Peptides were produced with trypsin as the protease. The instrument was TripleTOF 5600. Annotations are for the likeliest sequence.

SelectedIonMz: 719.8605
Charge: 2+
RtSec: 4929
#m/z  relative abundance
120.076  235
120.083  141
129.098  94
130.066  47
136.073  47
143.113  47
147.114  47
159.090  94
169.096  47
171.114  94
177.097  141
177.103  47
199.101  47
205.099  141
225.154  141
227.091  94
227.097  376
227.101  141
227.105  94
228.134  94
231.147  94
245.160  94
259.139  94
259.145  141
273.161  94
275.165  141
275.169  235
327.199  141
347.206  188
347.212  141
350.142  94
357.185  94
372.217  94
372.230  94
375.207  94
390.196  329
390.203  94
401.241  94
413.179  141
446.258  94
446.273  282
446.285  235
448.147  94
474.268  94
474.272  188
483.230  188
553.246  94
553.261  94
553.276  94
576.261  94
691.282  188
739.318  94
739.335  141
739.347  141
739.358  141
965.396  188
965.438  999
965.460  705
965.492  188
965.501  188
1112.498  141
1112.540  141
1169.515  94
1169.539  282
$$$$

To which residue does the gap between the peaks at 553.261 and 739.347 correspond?
A difference of 186.086 is observed; it matches tryptophan (W), residue mass 186.079.

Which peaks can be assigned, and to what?
147.11,y1 +K
275.17,y3 +AG
390.20,y4 +D
553.26,y5 +Y
739.35,y6 +W
965.44,y8 +PE
483.23,y8 2+
1112.50,y9 +F
1169.52,y10 +G
327.20,b4
474.27,b5 +F
576.26,y10-H2O 2+
446.27,a5
228.13,int(GLG)
413.18,int(PEW)
120.08,immonium F
136.07,immonium Y
159.09,immonium W

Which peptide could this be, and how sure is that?
VGLGFPEWYDAGK
ID confidence: firm, 99%